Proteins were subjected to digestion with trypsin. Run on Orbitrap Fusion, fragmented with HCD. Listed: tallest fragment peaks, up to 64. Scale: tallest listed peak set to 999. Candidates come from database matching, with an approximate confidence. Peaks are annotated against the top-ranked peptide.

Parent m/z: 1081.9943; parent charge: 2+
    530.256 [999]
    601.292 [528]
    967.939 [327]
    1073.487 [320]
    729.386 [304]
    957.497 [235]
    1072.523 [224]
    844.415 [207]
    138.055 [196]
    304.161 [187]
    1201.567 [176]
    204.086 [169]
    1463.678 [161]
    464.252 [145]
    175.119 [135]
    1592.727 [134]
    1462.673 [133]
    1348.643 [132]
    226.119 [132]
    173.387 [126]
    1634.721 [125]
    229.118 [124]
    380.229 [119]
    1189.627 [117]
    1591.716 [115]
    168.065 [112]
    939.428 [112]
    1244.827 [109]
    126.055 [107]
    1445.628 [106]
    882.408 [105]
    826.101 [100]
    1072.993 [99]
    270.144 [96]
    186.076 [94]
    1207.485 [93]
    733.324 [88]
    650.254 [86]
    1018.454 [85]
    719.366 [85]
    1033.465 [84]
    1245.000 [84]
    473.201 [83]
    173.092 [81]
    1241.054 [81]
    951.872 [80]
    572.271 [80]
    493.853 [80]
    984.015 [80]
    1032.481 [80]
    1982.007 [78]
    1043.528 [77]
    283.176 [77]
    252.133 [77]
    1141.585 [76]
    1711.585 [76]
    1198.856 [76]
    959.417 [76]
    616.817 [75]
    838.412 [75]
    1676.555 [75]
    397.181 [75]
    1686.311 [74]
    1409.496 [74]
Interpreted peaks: y1 +R at 175.119, y2 +E at 304.161, y4 +PE at 530.256, y5 +A at 601.292, y6 +K at 729.386, y7 +D at 844.415, y8 +I at 957.497, y9 +D at 1072.523, y10 +E at 1201.567, y11 +F at 1348.643, y12 +N at 1462.673, y13 +E at 1591.716, y15^2 +TA at 882.408, y16^2 +N at 939.428, y17^2 +G at 967.939, b2 +VE at 229.118, b6 at 572.271, y17-NH3^2 at 959.417, precursor-H2O^2 at 1072.993, precursor-NH3^2 at 1073.487, internal-TA at 173.092, y12+i at 1463.678, y13+i at 1592.727
Proposed peptides: {"VEGNTAENFEDIDKAPEER": 0.99}
PTMs: none; Calculated monoisotopic mass: 2161.9764 Da; Error: -1.1 ppm; Backbone bonds with an ion: 15 of 18; Measured neutral mass: 2161.974 Da